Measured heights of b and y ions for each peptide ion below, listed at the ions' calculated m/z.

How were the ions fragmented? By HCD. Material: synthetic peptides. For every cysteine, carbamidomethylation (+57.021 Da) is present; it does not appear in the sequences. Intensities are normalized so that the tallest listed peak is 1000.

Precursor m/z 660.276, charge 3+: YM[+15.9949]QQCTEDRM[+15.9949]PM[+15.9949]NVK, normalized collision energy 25
147.113 [30] [y1]
311.106 [240] [b2]
439.165 [40] [b3]
454.228 [30] [y7²⁺]
511.742 [60] [y8²⁺]
567.223 [40] [b4]
576.263 [30] [y9²⁺]
626.787 [60] [y10²⁺]
688.257 [20] [b10²⁺]
706.802 [170] [y11²⁺]
727.254 [20] [b5]
770.831 [270] [y12²⁺]
834.861 [1000] [y13²⁺]
867.323 [20] [b13²⁺]
907.449 [20] [y7]
908.378 [110] [y14²⁺]
916.857 [20] [b14²⁺]

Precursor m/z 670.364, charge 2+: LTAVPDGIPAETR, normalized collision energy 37
175.119 [90] [y1]
215.139 [110] [b2]
276.167 [180] [y2]
286.176 [150] [b3]
385.245 [20] [b4]
478.246 [20] [y9²⁺]
573.299 [380] [y5]
686.383 [20] [y6]
743.405 [580] [y7]
858.432 [70] [y8]
955.484 [1000] [y9]
1054.553 [30] [y10]
1125.590 [40] [y11]

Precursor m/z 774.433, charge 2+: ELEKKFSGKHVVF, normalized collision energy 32
243.134 [300] [b2]
265.155 [60] [y2]
501.282 [180] [y4]
588.848 [70] [y10²⁺]
592.825 [120] [b10²⁺]
628.366 [630] [b5]
642.359 [1000] [b11²⁺]
686.398 [80] [y6]
691.893 [760] [b12²⁺]
773.430 [150] [y7]
775.435 [150] [b6]
920.499 [260] [y8]
1047.583 [210] [b9]
1048.594 [260] [y9]
1176.689 [100] [y10]

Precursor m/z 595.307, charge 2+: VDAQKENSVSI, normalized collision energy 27
132.102 [200] [y1]
215.103 [200] [b2]
219.134 [1000] [y2]
286.140 [80] [b3]
318.202 [30] [y3]
414.198 [100] [b4]
436.709 [90] [b8²⁺]
452.740 [30] [y8²⁺]
486.243 [110] [b9²⁺]
488.259 [50] [y9²⁺]
529.759 [250] [b10²⁺]
542.293 [70] [b5]
776.415 [100] [y7]
785.379 [60] [b7]
872.411 [260] [b8]
904.473 [150] [y8]
971.479 [490] [b9]
975.511 [140] [y9]
1058.511 [110] [b10]
1090.537 [70] [y10]

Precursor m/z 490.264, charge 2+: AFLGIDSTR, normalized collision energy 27
175.119 [10] [y1]
219.113 [570] [b2]
296.158 [20] [y5²⁺]
332.197 [70] [b3]
363.199 [90] [y3]
381.211 [190] [y7²⁺]
389.218 [60] [b4]
454.745 [30] [y8²⁺]
478.226 [250] [y4]
591.310 [150] [y5]
648.331 [1000] [y6]
761.415 [650] [y7]
908.484 [10] [y8]

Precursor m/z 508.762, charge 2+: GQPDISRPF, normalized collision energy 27
166.086 [30] [y1]
186.087 [220] [b2]
263.139 [30] [y2]
416.222 [1000] [y7²⁺]
419.240 [10] [y3]
506.272 [100] [y4]
619.356 [130] [y5]
734.383 [110] [y6]
754.384 [20] [b7]
831.436 [710] [y7]

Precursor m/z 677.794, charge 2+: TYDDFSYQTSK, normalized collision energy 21
147.113 [30] [y1]
234.145 [50] [y2]
265.118 [470] [b2]
335.193 [90] [y3]
380.145 [150] [b3]
463.251 [60] [y4]
495.172 [90] [b4]
626.314 [90] [y5]
627.270 [110] [y10²⁺]
642.241 [70] [b5]
713.346 [270] [y6]
729.273 [30] [b6]
860.415 [150] [y7]
975.442 [200] [y8]
1020.395 [20] [b8]
1090.469 [1000] [y9]
1121.442 [20] [b9]
1253.532 [20] [y10]